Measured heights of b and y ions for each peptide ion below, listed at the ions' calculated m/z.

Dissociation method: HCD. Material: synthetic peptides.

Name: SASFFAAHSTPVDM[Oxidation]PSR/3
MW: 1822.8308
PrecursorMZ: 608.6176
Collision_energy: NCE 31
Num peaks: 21
159.076 100 b2
175.119 26 y1
246.108 27 b3
359.204 19 y3
409.197 43 y7 2+
410.193 11 b8 2+
506.239 38 y4
571.767 20 y10 2+
607.285 20 y11 2+
621.266 31 y5
642.804 36 y12 2+
716.338 75 y13 2+
720.334 11 y6
789.872 24 y14 2+
817.387 57 y7
819.378 24 b8
833.388 88 y15 2+
868.907 15 y16 2+
1005.467 27 y9
1007.458 12 b10
1142.526 13 y10

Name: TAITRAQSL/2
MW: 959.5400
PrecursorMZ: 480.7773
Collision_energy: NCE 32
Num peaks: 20
132.102 11 y1
173.092 50 b2
219.134 18 y2
272.166 1 b5 2+
286.176 3 b3
307.685 1 b6 2+
347.193 1 y3
387.224 1 b4
394.735 2 y7 2+
415.230 1 b8 2+
418.230 1 y4
430.253 1 y8 2+
543.325 5 b5
574.331 11 y5
614.362 4 b6
675.378 85 y6
742.421 13 b7
788.462 100 y7
829.453 4 b8
859.500 16 y8

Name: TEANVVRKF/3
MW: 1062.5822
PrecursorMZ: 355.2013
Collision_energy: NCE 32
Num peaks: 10
166.086 17 y1
231.098 13 b2
294.181 14 y2
324.713 9 y5 2+
381.735 12 y6 2+
417.253 8 y7 2+
450.282 26 y3
549.351 100 y4
648.419 65 y5
762.462 40 y6

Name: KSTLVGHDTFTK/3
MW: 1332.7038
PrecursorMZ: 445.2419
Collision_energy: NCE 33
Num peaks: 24
147.113 72 y1
216.134 11 b2
248.160 48 y2
317.182 3 b3
362.211 7 b7 2+
374.685 58 y6 2+
395.229 22 y3
403.196 59 y7 2+
419.725 21 b8 2+
430.266 19 b4
452.730 63 y8 2+
470.248 26 b9 2+
496.277 38 y4
509.272 40 y9 2+
543.783 9 b10 2+
559.796 38 y10 2+
586.356 25 b6
594.306 24 b11 2+
603.312 100 y11 2+
611.304 64 y5
748.362 25 y6
805.384 99 y7
904.452 47 y8
1017.536 12 y9

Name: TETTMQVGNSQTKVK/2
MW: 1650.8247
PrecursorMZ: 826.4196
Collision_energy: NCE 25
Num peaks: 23
147.113 12 y1
231.098 21 b2
246.181 12 y2
332.145 8 b3
374.276 9 y3
433.193 10 b4
475.324 7 y4
564.233 12 b5
603.382 10 y5
610.327 10 y11 2+
660.851 22 y12 2+
690.414 8 y6
692.292 10 b6
711.375 58 y13 2+
775.896 6 y14 2+
791.360 17 b7
861.479 100 y8
960.547 50 y9
1088.606 43 y10
1219.646 24 y11
1320.694 7 y12
1421.742 14 y13
1505.726 11 b14

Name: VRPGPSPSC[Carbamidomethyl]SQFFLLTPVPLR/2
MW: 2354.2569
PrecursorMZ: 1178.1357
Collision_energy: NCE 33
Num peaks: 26
175.119 51 y1
256.177 39 b2
385.256 25 y3
581.377 31 y5
594.336 11 b6
650.809 9 b12 2+
682.425 18 y6
724.343 25 b13 2+
780.885 14 b14 2+
795.509 10 y7
881.471 10 y15 2+
887.951 8 b16 2+
908.593 12 y8
973.514 9 y17 2+
1002.025 8 y18 2+
1050.551 100 y19 2+
1055.661 11 y9
1202.730 12 y10
1300.610 11 b12
1417.820 8 y12
1447.679 13 b13
1577.851 8 y13
1664.883 12 y14
1761.936 17 y15
1774.895 22 b16
1971.016 13 b18

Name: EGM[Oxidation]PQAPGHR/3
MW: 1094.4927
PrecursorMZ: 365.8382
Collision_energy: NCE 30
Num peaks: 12
156.593 3 y2 2+
175.119 54 y1
233.630 36 y4 2+
269.148 3 y5 2+
312.178 12 y2
334.107 9 b3
369.199 39 y3
381.704 24 y7 2+
466.252 100 y4
537.289 49 y5
665.348 23 y6
762.401 4 y7

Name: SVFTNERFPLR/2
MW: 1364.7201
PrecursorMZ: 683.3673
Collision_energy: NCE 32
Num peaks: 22
175.119 100 y1
187.108 42 b2
288.203 4 y2
334.176 10 b3
344.716 37 y5 2+
385.256 29 y3
409.238 4 y6 2+
435.224 5 b4
466.259 5 y7 2+
491.243 2 b8 2+
516.783 10 y8 2+
532.324 30 y4
590.317 20 y9 2+
639.851 3 y10 2+
678.309 3 b6
688.425 10 y5
834.410 20 b7
981.479 14 b8
1032.558 6 y8
1078.532 3 b9
1179.627 5 y9
1191.616 41 b10

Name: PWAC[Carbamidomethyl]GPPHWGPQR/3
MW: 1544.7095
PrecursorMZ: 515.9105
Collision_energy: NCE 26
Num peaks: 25
175.119 4 y1
284.139 25 b2
322.169 1 y5 2+
355.176 7 b3
390.699 1 y6 2+
400.230 4 y3
439.225 2 y7 2+
452.200 16 b8 2+
457.252 20 y4
487.751 12 y8 2+
545.240 3 b9 2+
572.229 7 b5
573.751 3 b10 2+
596.277 22 y10 2+
631.796 100 y11 2+
643.331 21 y5
669.281 1 b6
686.306 2 b12 2+
724.836 42 y12 2+
766.334 1 b7
780.390 4 y6
877.443 4 y7
903.393 2 b8
974.495 2 y8
1031.517 2 y9

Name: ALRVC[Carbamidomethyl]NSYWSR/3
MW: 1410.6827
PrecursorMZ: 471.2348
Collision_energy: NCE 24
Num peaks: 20
175.119 6 y1
185.128 2 b2
224.619 3 y3 2+
262.151 18 y2
300.668 2 b5 2+
306.150 5 y4 2+
341.230 2 b3
357.689 6 b6 2+
401.205 25 b7 2+
440.298 5 b4
448.230 100 y3
600.329 10 b5
611.294 42 y4
614.288 17 y9 2+
670.830 6 y10 2+
698.326 14 y5
714.372 17 b6
801.404 23 b7
812.369 6 y6
964.467 6 b8

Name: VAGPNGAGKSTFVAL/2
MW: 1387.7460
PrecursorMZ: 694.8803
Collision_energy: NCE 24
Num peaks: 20
132.102 23 y1
171.113 28 b2
203.139 53 y2
228.134 10 b3
302.207 8 y3
439.230 7 b5
544.280 46 b12 2+
567.289 14 b7
581.317 26 y12 2+
593.814 42 b13 2+
609.828 29 y13 2+
624.310 6 b8
629.333 100 b14 2+
752.405 5 b9
822.472 12 y8
940.485 9 b11
950.531 10 y10
1087.553 31 b12
1161.626 8 y12
1186.621 29 b13